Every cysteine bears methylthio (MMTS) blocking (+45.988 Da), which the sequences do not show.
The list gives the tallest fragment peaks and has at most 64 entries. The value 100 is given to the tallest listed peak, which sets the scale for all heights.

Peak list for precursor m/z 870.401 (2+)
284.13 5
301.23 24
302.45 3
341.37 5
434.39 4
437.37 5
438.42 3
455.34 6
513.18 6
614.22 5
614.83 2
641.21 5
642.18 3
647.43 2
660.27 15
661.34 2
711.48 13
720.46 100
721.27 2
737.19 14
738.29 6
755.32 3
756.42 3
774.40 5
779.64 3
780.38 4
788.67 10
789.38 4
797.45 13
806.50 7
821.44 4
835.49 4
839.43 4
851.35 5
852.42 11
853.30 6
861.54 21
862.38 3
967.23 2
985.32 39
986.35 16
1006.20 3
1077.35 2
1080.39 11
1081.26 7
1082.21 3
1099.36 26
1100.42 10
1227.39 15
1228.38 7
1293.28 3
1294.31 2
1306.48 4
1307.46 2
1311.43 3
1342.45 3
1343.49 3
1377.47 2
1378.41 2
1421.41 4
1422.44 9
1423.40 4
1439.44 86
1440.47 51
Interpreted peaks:
660.27	y6
774.40	y7
985.32	y9
1099.36	y10
1227.39	y11
614.22	y11^2
1342.45	y12
1439.44	y13
720.46	y13^2
301.23	b2
513.18	b4
641.21	b5
755.32	b6
852.42	b7
1080.39	b9
1306.48	b11
1377.47	b12
797.45	b14^2
967.23	y9-H2O
1422.44	y13-NH3
711.48	y13-H2O^2
737.19	b6-H2O
861.54	precursor-H2O^2
661.34	y6 iso1
853.30	b7 iso1
986.35	y9 iso1
1081.26	b9 iso1
1100.42	y10 iso1
1228.38	y11 iso1
1307.46	b11 iso1
1378.41	b12 iso1
1423.40	y13-NH3 iso1
1440.47	y13 iso1
Proposed peptide: YHPDKNPNNPEASEK
P(correct): 99%
Elemental formula: C74H110N22O27 | Bond coverage: 11 of 14 | Source protein: J domain-containing protein (BEMITA_LOCUS2271, A0A9P0EX20) | Location: 43-57 | Observed mass: 1738.787 Da

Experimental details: Sample: Bemisia tabaci. Recorded for this sample: material: whole adult insects; medium: cotton seedlings. The digestion used trypsin. The peptides were measured on LTQ Orbitrap Velos. MS2 resolution: low (0.5 m/z tolerance).